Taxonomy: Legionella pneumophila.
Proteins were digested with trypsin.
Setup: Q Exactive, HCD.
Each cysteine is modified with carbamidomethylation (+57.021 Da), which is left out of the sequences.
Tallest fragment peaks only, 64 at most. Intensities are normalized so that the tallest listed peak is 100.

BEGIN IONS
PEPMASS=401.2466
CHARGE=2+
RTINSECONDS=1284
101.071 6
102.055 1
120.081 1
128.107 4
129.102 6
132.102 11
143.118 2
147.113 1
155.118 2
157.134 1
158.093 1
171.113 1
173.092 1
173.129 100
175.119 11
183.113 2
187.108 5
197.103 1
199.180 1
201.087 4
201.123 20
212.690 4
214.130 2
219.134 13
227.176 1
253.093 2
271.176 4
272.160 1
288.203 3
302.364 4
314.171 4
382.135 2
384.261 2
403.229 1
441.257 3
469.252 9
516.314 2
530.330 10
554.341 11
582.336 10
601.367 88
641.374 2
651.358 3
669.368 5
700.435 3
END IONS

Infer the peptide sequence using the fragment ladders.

Precursor m/z 401.2466, charge 2+, neutral mass 800.479 Da.

Beginning at water plus a proton (19.018), read the y ions from the C-terminus:
y1 175.119: +156.101 = R
y2 288.203: +113.084 = L/I
y4 530.330: +242.127 = tentatively E + L/I, or K + N, order unknown
y5 601.367: +71.037 = A
y6 700.435: +99.068 = V
Remaining mass between the last y ion and MH+: 101.05 = T

b series, N-terminal residue first, counted from a proton (1.007):
b2 201.123: +200.116 = tentatively L/I + S, or T + V, order unknown
b3 272.160: +71.037 = A

Combined: TVA[242.127]LR. These steps give only the mass of each gap. L = Leu or Ile.

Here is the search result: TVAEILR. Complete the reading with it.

242.127: EI, 242.127 by calculation
Peptide mass: 800.476 Da (calculated).

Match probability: 98%
Peak assignments:
mz,ion
102.055,imm E
143.118,internal VA-CO
158.093,y1-NH3
171.113,internal VA
173.092,internal AE-CO
173.129,a2
175.119,y1
183.113,b2-H2O
199.180,internal IL-CO
201.087,internal AE
201.123,b2
227.176,internal IL
271.176,y2-NH3
272.160,b3
288.203,y2
314.171,internal AEI
384.261,y3-NH3
530.330,y4
601.367,y5
700.435,y6